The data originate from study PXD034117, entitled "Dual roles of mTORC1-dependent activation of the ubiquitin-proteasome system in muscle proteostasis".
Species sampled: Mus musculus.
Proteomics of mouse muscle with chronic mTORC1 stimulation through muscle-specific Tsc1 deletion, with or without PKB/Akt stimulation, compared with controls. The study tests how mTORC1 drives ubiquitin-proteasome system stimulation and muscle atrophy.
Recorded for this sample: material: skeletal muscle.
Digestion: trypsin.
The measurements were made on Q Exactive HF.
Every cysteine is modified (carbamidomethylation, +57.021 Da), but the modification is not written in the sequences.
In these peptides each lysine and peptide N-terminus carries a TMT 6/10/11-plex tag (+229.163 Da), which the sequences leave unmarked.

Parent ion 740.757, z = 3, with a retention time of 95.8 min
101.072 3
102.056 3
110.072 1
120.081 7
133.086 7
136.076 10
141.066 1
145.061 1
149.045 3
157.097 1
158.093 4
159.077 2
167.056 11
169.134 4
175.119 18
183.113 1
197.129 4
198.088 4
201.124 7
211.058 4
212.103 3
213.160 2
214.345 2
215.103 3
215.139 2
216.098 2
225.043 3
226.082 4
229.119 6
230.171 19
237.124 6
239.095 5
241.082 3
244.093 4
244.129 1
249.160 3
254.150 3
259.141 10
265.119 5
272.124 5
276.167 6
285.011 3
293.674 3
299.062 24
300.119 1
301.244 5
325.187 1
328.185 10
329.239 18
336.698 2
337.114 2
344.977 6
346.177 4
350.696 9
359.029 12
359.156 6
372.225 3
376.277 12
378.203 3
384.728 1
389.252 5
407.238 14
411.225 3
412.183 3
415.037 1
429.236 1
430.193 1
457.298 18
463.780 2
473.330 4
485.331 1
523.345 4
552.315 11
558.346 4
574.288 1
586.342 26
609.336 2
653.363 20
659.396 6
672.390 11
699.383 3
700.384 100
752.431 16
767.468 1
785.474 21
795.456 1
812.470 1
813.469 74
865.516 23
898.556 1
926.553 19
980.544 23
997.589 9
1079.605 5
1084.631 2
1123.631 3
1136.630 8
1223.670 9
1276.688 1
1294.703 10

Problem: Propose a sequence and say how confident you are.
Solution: VQENLLASGVDLVTYITR (0.99)

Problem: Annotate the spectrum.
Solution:
| m/z | ion |
|---|---|
| 101.072 | imm. Q |
| 102.056 | imm. E |
| 136.076 | imm. Y |
| 141.066 | internal AS-H2O |
| 145.061 | internal SG |
| 157.097 | internal GV |
| 158.093 | y1-NH3 |
| 159.077 | internal AS |
| 175.119 | y1 |
| 183.113 | internal VT-H2O |
| 197.129 | internal IT-H2O |
| 198.088 | internal ASG-H2O |
| 201.124 | internal VT |
| 213.160 | internal LV |
| 215.103 | internal VD |
| 215.139 | internal IT |
| 216.098 | internal ASG |
| 226.082 | internal EN-H2O |
| 229.119 | internal DL |
| 230.171 | cleaved tag |
| 237.124 | internal TY-CO |
| 244.093 | internal EN |
| 244.129 | internal SGV |
| 259.141 | y2-NH3 |
| 265.119 | internal TY |
| 272.124 | internal GVD |
| 276.167 | y2 |
| 301.244 | a1 |
| 328.185 | internal VDL |
| 329.239 | b1 |
| 359.156 | internal SGVD |
| 372.225 | y3-NH3 |
| 378.203 | internal TYI |
| 389.252 | y3 |
| 429.236 | internal DLVT |
| 457.298 | b2 |
| 552.315 | y4 |
| 558.346 | a3 |
| 586.342 | b3 |
| 653.363 | y5 |
| 672.390 | a4 |
| 700.384 | b4 |
| 752.431 | y6 |
| 785.474 | a5 |
| 795.456 | b5-H2O |
| 813.469 | b5 |
| 865.516 | y7 |
| 898.556 | a6 |
| 926.553 | b6 |
| 980.544 | y8 |
| 997.589 | b7 |
| 1079.605 | y9 |
| 1084.631 | b8 |
| 1123.631 | b9-H2O |
| 1136.630 | y10 |
| 1223.670 | y11 |
| 1276.688 | y12-H2O |
| 1294.703 | y12 |

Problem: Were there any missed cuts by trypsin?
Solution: None were missed.

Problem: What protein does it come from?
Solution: V-type proton ATPase subunit C 1 (Atp6v1c1, Q9Z1G3), residues 87 to 104.

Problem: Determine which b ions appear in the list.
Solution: b1, b2, b3, b4, b5, b6, b7 and b8.